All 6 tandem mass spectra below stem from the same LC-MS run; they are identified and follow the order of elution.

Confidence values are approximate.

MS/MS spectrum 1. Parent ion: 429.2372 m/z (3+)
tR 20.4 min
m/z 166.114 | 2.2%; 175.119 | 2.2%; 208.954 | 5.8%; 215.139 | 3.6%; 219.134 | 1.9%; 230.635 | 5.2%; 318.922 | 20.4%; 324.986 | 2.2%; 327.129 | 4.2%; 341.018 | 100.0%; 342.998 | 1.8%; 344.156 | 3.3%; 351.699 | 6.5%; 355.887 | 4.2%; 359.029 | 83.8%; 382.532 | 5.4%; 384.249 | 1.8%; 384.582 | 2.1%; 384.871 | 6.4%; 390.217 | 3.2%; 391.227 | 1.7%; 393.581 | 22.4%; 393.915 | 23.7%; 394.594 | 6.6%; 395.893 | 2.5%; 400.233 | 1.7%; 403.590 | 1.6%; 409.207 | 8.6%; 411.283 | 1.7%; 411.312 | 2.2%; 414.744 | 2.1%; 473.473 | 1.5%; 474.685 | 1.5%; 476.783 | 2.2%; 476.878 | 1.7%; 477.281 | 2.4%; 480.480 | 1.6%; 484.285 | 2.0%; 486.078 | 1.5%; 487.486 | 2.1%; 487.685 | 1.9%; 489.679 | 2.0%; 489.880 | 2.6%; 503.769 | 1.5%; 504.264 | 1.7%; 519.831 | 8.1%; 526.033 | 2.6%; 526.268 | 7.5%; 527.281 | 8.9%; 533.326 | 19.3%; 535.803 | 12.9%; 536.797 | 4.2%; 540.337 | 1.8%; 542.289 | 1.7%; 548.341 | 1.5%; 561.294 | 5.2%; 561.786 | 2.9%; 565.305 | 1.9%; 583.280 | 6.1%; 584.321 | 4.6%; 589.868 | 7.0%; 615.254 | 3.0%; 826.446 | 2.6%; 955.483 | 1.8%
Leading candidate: GRIQELEERR (fairly confident, 90%)
Fragment assignments:
  166.114 y2++
  175.119 y1
  219.134 b4-H2O++
  230.635 y3++
  351.699 y5++
  536.797 y8++
  584.321 b5
  826.446 b7
  955.483 b8

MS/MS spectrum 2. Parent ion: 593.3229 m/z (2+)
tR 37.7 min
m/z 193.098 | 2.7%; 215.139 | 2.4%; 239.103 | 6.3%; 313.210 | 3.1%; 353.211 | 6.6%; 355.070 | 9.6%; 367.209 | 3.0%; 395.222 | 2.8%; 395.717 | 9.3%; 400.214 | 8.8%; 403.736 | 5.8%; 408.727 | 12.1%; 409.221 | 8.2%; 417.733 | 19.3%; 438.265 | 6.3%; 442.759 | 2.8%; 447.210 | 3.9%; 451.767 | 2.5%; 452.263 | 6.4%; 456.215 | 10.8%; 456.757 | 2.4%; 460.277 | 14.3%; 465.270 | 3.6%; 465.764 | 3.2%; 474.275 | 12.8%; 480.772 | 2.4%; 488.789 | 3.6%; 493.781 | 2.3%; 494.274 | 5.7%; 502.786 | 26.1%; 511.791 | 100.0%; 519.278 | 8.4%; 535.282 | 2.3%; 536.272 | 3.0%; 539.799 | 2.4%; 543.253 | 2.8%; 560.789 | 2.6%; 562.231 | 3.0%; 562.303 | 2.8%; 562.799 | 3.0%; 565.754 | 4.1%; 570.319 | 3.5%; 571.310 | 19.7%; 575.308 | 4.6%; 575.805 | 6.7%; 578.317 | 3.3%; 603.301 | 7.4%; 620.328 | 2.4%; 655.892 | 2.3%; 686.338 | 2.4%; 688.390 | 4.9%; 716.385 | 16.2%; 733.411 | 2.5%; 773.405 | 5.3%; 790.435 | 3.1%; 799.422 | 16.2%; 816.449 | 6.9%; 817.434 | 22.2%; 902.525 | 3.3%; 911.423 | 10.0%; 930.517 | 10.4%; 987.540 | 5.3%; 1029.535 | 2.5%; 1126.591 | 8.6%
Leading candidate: RRSGYITIGY (confident, 99%)
Fragment assignments:
  239.103 y2
  313.210 b2
  367.209 b6++
  408.727 b7-H2O++
  409.221 b7-NH3++
  417.733 b7++
  465.270 b8-H2O++
  465.764 b8-NH3++
  474.275 b8++
  493.781 b9-H2O++
  494.274 b9-NH3++
  502.786 b9++
  603.301 b5-NH3
  620.328 b5
  716.385 b6-NH3
  733.411 b6
  816.449 b7-H2O
  817.434 b7-NH3
  930.517 b8-NH3
  987.540 b9-NH3
  1029.535 y9

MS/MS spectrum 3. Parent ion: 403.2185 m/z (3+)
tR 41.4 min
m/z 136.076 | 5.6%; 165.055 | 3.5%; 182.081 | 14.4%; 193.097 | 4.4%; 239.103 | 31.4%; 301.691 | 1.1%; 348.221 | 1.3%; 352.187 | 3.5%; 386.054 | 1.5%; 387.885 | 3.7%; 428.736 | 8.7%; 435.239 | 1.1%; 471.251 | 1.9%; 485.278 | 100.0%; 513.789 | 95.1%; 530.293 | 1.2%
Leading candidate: RRSDVEILGY (fairly confident, 90%)
Fragment assignments:
  136.076 imm Y
  182.081 y1
  239.103 y2
  352.187 y3
  428.736 b7++
  485.278 b8++
  513.789 b9++

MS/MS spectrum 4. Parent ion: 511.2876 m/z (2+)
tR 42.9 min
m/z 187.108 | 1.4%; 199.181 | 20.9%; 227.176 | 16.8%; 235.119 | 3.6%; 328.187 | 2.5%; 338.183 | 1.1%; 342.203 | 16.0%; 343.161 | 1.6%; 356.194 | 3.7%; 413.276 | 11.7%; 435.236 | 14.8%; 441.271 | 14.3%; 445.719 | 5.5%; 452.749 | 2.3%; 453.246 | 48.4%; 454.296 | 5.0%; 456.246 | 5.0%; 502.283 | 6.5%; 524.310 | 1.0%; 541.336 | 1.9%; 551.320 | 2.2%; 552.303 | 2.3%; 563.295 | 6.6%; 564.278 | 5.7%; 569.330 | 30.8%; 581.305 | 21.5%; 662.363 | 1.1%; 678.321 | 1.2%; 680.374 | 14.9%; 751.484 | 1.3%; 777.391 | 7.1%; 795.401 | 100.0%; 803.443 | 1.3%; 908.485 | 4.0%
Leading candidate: LLDVQPHTV (confident, 99%)
Fragment assignments:
  199.181 a2
  227.176 b2
  235.119 internal PH
  328.187 internal LDV
  338.183 y3-H2O
  342.203 b3
  343.161 internal DVQ
  356.194 y3
  413.276 a4
  435.236 y4-H2O
  441.271 b4
  452.749 b8++
  453.246 y4
  456.246 internal LDVQ
  502.283 parent-H2O++
  541.336 a5
  551.320 b5-H2O
  552.303 b5-NH3
  563.295 y5-H2O
  564.278 y5-NH3
  569.330 b5
  581.305 y5
  662.363 y6-H2O
  680.374 y6
  777.391 y7-H2O
  795.401 y7
  803.443 b7
  908.485 y8

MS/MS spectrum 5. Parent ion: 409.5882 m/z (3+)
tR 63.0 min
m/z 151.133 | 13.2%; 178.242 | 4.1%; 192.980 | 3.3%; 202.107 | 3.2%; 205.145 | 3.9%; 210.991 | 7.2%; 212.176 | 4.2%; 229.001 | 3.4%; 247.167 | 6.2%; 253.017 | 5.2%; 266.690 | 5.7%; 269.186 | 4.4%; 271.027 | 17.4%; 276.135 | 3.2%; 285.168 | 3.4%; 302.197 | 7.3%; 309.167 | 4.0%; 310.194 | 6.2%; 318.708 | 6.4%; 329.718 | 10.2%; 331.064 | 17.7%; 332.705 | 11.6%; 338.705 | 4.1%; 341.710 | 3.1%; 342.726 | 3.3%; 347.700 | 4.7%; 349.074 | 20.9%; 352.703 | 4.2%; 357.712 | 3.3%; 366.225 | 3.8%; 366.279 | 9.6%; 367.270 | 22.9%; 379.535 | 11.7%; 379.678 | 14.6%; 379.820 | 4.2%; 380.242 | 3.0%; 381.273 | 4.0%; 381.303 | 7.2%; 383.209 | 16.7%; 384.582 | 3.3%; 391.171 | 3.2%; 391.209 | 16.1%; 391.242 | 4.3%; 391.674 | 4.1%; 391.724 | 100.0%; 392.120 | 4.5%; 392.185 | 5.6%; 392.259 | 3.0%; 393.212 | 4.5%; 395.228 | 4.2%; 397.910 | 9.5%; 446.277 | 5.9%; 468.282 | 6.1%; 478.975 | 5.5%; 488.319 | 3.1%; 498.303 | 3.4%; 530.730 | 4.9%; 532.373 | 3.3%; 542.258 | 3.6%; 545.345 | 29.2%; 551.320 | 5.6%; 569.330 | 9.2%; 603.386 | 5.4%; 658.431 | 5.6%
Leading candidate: KEPLTIVKLW (fairly confident, 90%)
Fragment assignments:
  285.168 b5++
  329.718 y5++
  332.705 b6-H2O++
  341.710 b6++
  380.242 y6++
  391.242 b7++
  446.277 y3
  468.282 b4
  545.345 y4
  551.320 b5-H2O
  569.330 b5
  658.431 y5

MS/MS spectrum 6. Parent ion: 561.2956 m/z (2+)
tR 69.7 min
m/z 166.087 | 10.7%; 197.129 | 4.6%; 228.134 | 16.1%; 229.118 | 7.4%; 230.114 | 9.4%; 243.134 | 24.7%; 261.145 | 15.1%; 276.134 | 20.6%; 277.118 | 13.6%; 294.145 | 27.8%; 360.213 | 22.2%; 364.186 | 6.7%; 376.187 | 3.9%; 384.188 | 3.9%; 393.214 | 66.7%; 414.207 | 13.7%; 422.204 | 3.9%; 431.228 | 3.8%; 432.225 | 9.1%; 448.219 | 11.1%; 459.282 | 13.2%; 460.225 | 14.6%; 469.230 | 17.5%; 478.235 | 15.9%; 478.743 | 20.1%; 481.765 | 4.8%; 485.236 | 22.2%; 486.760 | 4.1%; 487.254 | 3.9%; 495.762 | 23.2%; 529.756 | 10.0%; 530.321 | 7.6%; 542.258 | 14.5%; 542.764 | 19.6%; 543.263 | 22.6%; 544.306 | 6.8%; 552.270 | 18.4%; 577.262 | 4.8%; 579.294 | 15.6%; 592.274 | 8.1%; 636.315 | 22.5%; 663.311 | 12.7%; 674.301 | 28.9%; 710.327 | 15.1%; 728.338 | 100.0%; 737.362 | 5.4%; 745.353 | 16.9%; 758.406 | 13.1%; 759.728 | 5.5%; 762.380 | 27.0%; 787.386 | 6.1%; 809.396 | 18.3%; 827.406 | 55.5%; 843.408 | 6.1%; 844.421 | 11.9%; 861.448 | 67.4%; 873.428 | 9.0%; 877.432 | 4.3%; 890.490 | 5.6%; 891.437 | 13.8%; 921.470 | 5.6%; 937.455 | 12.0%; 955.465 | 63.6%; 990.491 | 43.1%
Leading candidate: SLYGGNAVVEL (confident, 99%)
Fragment assignments:
  243.134 y2-H2O
  261.145 y2
  360.213 y3
  364.186 b3
  459.282 y4
  478.235 b5
  530.321 y5
  592.274 b6
  663.311 b7
  745.353 b8-NH3
  758.406 y8
  762.380 b8
  844.421 b9-NH3
  861.448 b9
  921.470 y9
  990.491 b10
Likely interfering peptide: TQPGTGWVQF (2+, m/z 560.77): y1 166.087, b2 230.114, y2 294.145, b4 384.188, y3 393.214, b5 485.236, b6 542.258, y4 579.294, y5 636.315, b7 728.338, y6 737.362, b8 827.406, y8 891.437, b9 955.465

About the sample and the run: The sample originates from Homo sapiens. The sample: material: CD34-enriched hematopoietic progenitor cells from mobilized blood; clinical group: benign (no hematological malignancy); extract: HLA class I peptides (W6/32 immunoaffinity); method: nano-LC-MS/MS, Orbitrap Fusion Lumos, CID, positive. Was there a digestion step? No, the peptides were measured without protease treatment. Fragmentation = CID.